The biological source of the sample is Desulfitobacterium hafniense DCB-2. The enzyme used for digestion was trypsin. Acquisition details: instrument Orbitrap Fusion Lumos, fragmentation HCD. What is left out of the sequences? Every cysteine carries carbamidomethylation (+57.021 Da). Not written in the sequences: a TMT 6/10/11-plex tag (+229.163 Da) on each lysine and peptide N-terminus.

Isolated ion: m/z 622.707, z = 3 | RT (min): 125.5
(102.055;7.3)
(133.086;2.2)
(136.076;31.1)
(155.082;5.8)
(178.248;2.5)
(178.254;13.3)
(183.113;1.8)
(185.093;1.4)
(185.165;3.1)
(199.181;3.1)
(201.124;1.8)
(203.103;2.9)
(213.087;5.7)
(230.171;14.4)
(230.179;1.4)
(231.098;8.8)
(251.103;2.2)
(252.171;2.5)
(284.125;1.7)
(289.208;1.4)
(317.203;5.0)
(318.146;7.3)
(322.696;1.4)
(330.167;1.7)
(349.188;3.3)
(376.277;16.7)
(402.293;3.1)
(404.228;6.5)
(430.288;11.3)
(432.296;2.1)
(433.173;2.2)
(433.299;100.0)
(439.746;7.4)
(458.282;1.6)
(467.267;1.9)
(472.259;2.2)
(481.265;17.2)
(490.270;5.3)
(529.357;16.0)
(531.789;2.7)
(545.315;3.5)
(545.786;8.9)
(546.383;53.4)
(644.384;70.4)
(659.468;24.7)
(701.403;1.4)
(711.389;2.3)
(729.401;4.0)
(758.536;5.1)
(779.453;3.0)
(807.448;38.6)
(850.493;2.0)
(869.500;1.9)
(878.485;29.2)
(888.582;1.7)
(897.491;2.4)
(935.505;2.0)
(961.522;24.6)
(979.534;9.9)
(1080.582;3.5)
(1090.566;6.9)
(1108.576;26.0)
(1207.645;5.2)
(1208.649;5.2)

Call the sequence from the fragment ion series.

The precursor ion (m/z 622.707, charge 3+) has a neutral mass of 1865.099 Da.

y series, reading in from the C-terminus, initial value water plus a proton (19.018):
y1 376.277: +357.259 = K(+229.16)
y2 433.299: +57.022 = G
y3 546.383: +113.084 = L/I
y4 659.468: +113.085 = L/I
y5 758.536: +99.068 = V
From the last y ion up to MH+: 1107.57 = unidentified residues

We read the b series from the N-terminus, starting from a proton (1.007):
b1 317.203: +316.196 = S with the terminal +229.16
b2 430.288: +113.085 = L/I
b3 529.357: +99.069 = V
b4 644.384: +115.027 = D
b5 807.448: +163.064 = Y
b6 878.485: +71.037 = A
b7 979.534: +101.049 = T
b8 1108.576: +129.042 = E
b9 1207.645: +99.069 = V

We match the spectrum to SIVDYATEVILGK, calculated mass 1865.092 Da. The mass differences alone cannot distinguish L from I.

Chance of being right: 0.99
Labelled peaks:
E immonium: 102.055
Y immonium: 136.076
int(TE-CO): 203.103
int(TE-H2O): 213.087
cleaved tag: 230.171
int(TE): 231.098
a(1)+: 289.208
b(1)+: 317.203
int(TEV): 330.167
y(1)+: 376.277
a(2)+: 402.293
b(2)+: 430.288
y(2)+: 433.299
b(3)+: 529.357
y(3)+: 546.383
b(4)+: 644.384
y(4)+: 659.468
y(5)+: 758.536
a(5)+: 779.453
b(5)+: 807.448
a(6)+: 850.493
b(6)+: 878.485
b(7)-H2O+: 961.522
b(7)+: 979.534
a(8)+: 1080.582
b(8)-H2O+: 1090.566
b(8)+: 1108.576
b(9)+: 1207.645
b(9)+ M+1: 1208.649